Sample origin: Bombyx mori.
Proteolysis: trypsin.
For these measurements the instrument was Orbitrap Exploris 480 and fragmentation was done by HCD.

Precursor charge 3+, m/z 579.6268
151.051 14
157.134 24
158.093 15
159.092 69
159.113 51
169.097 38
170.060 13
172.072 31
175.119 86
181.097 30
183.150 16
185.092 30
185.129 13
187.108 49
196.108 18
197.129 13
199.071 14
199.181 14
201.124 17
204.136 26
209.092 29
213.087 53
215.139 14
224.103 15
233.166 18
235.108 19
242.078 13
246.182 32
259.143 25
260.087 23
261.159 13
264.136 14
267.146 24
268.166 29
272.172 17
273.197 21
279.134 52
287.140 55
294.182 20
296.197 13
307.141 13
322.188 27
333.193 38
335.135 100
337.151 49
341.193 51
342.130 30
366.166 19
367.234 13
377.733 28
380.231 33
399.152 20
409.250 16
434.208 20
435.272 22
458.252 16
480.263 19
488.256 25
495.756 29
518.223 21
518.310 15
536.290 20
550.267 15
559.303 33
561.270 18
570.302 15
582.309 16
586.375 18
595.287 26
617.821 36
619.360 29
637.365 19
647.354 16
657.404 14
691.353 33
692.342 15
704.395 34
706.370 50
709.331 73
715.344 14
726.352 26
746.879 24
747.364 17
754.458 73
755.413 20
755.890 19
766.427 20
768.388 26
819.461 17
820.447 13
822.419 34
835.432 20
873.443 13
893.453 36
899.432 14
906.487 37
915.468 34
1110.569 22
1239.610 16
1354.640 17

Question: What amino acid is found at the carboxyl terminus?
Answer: K = lysine.

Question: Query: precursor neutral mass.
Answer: 1735.859 Da, obtained as 3 × (m/z − 1.00728).

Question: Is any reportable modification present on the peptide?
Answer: No modifications to list.

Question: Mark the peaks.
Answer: {"204.136": "y2+ +GK", "341.193": "y3+ +H", "488.256": "y4+ +F", "559.303": "y5+ +A", "706.370": "y6+ +F", "819.461": "y7+ +L", "906.487": "y8+ +S", "1110.569": "y10+ +GF", "1239.610": "y11+ +E", "1354.640": "y12+ +D", "726.352": "y13++ +P", "187.108": "b2+ +VS", "169.097": "b2-H2O+", "268.166": "b3-H2O+", "159.113": "a2+"}

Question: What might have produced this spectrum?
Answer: VSVPDEGFSLFAFHGK (0.99)